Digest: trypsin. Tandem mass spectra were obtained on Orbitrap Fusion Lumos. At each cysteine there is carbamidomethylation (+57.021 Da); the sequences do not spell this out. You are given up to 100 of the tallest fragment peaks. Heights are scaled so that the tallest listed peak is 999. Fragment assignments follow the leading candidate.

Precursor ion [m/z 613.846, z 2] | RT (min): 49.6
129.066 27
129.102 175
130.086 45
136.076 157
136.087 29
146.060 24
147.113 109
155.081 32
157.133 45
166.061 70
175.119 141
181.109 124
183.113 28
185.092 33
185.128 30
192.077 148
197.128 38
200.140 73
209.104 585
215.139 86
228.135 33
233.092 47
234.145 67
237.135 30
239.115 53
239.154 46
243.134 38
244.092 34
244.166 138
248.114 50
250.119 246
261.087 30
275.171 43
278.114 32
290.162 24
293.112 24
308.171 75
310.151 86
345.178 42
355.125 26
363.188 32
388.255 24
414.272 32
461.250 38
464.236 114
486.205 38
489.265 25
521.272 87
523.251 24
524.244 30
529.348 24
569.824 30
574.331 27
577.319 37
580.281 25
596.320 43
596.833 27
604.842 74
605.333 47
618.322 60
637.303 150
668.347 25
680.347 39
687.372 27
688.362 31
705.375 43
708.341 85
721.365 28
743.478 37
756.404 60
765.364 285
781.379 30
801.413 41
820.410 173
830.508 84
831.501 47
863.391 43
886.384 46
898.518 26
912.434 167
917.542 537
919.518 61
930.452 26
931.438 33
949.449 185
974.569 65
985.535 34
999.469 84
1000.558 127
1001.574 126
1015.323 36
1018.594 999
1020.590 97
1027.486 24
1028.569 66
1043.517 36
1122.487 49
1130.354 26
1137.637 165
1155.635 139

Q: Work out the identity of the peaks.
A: y9 1018.59, b2 209.10, y8 917.54, y10-H2O 1137.64, y1 175.12, a2 181.11, b3 310.15, y7 830.51, p-H2O²⁺ 604.84, p-NH3²⁺ 605.33, y6 743.48, y4 529.35

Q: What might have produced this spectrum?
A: AHTSSTIQILR 99%

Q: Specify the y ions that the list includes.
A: y1, y4, y6, y7, y8 and y9.

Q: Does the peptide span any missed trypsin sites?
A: None present.

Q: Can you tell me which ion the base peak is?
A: The peak at m/z 1018.594 is y9: the last 9 residues (TSSTIQILR), charge 1+.